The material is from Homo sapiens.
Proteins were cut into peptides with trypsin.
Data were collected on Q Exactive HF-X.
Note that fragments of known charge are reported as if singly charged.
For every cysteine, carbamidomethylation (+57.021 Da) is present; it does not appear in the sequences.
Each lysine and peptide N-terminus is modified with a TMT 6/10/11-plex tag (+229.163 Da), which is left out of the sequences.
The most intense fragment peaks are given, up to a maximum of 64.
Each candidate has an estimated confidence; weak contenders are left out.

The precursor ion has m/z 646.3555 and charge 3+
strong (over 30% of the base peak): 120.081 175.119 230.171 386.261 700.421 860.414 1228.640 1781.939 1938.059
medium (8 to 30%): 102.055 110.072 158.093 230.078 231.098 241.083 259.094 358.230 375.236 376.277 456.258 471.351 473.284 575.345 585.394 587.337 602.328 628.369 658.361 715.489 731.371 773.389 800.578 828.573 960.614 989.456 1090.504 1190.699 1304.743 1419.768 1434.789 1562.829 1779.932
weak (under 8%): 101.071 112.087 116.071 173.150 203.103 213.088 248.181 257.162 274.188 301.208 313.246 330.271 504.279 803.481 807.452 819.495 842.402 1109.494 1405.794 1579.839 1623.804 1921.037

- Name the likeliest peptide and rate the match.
  QKLMSSGNEESLR
Assignment confidence: 0.99
Other possibilities: none

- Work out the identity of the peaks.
  175.12 → y1 +R
375.24 → y3 +SL
504.28 → y4 +E
1109.49 → y10
1579.84 → y12 +KL
358.23 → b1 +Q
715.49 → b2 +K
828.57 → b3 +L
1190.70 → b7
1304.74 → b8 +N
1562.83 → b10 +EE
158.09 → y1-NH3
587.34 → b7-NH3++
800.58 → a3
101.07 → immonium Q
102.06 → immonium E
112.09 → immonium R-NH3
230.17 → intact tag

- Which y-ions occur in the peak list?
  y1, y3, y4, y10 and y12.

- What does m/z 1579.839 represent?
  The peak at m/z 1579.839 is y12: the last 12 residues (KLMSSGNEESLR), charge 1+.